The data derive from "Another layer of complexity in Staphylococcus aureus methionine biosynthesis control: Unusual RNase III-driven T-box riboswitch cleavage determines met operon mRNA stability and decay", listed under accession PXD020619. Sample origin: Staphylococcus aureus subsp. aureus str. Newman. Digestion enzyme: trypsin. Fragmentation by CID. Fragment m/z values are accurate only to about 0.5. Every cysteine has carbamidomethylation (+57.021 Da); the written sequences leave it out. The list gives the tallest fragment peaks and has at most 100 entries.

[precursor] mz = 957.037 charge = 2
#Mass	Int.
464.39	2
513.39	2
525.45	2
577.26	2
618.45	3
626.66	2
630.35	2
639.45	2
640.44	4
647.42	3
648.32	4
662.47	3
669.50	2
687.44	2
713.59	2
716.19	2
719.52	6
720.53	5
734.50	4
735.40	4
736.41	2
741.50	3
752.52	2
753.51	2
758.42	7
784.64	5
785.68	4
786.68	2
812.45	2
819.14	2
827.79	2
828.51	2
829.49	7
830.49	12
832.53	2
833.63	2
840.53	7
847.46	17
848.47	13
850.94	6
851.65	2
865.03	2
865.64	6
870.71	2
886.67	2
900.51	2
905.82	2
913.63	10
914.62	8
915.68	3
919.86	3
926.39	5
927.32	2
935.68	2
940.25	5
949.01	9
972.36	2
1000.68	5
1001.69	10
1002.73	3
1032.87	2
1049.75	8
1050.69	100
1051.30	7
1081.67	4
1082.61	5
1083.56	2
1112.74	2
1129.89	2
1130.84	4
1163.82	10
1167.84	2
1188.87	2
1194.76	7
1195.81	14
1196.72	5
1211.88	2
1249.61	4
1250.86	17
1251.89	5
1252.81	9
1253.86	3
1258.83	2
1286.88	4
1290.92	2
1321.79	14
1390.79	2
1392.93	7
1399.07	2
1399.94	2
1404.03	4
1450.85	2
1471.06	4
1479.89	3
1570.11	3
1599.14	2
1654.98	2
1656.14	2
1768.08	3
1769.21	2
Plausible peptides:
#1 NVMVALREPALGPTFGIK	very likely
Share of listed intensity explained: 10%; Cleavages seen: 5 of 17; Species: Staphylococcus aureus; Observed mass: 1912.059 Da; Stretches of unproven order: N1-R7, P9-A10, P13-K18
Explained peaks: y6 = 662.47; y7 = 719.52; b7 = 784.64; y8 = 832.53; b8 = 913.63; prec-NH3++ = 949.01; y10 = 1000.68; b10 = 1081.67; y11 = 1129.89; b11 = 1194.76